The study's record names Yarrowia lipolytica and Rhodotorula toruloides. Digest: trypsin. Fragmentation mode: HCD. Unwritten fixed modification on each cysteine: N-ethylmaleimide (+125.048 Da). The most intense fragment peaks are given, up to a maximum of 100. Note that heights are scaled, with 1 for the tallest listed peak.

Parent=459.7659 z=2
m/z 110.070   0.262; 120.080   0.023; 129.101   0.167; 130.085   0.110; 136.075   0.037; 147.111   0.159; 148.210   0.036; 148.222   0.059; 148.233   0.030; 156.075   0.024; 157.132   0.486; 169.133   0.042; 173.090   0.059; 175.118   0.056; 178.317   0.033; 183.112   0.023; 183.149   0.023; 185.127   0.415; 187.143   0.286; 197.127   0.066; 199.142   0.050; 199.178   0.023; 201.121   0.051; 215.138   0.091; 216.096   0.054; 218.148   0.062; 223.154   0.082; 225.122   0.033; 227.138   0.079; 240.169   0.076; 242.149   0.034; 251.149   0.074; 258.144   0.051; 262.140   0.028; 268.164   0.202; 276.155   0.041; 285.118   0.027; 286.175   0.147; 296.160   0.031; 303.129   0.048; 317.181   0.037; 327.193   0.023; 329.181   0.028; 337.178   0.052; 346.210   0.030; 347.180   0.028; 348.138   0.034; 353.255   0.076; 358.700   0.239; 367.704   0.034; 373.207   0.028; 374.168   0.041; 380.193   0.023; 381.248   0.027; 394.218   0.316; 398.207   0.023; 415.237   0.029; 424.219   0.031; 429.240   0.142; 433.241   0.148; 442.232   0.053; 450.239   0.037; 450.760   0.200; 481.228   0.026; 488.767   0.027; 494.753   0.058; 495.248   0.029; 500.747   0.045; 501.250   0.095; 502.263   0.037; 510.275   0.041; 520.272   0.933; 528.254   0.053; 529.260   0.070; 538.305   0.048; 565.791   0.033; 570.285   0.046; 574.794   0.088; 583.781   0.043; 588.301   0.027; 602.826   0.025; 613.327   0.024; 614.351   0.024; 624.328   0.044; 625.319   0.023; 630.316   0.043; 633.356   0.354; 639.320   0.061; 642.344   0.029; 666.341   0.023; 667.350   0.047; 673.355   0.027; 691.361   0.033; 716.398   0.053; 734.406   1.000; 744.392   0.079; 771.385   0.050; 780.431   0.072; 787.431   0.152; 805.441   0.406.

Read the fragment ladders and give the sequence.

The 2+ precursor at m/z 459.7659 corresponds to a neutral mass of 917.517 Da.

Stepping through the y ions from the C-terminus, beginning from water plus a proton (19.018):
y1 147.111: +128.093 = K
y2 218.148: +71.037 = A
y3 346.210: +128.062 = Q
y4 433.241: +87.031 = S
y5 520.272: +87.031 = S
y6 633.356: +113.084 = L/I
y7 734.406: +101.050 = T
y8 805.441: +71.035 = A
MH+ exceeds the last y ion by 113.08, corresponding to L/I

Reading the b ions from the N-terminus, with a proton (1.007) as the start:
b2 185.127: +184.120 = a gap (could be A + L/I, in either order)
b3 286.175: +101.048 = T

The peptide matched here is LATISSQAK; its mass is calculated as 917.518 Da. These steps cannot tell L from I.

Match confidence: 99%
Interpreted peaks:
  734.406 y7
  520.272 y5
  157.132 a2
  185.127 b2
  805.441 y8
  633.356 y6
  394.218 y8-H2O^2
  187.143 int TI-CO
  358.700 y7-H2O^2
  268.164 b3-H2O
  450.760 precursor-H2O^2
  129.101 y1-H2O
  147.111 y1
  787.431 y8-H2O
  433.241 y4
  286.175 b3
  130.085 y1-NH3
  215.138 int TI
  197.127 int TI-H2O
  218.148 y2
  173.090 int AT
  216.096 int SQ
  716.398 y7-H2O
  201.121 y2-NH3
  303.129 int SSQ
  374.168 int SSQA
  317.181 y6^2
  502.263 y5-H2O
  367.704 y7^2
  346.210 y3
  415.237 y4-H2O
  373.207 int ATIS
  329.181 y3-NH3
  285.118 int SSQ-H2O
  381.248 b4-H2O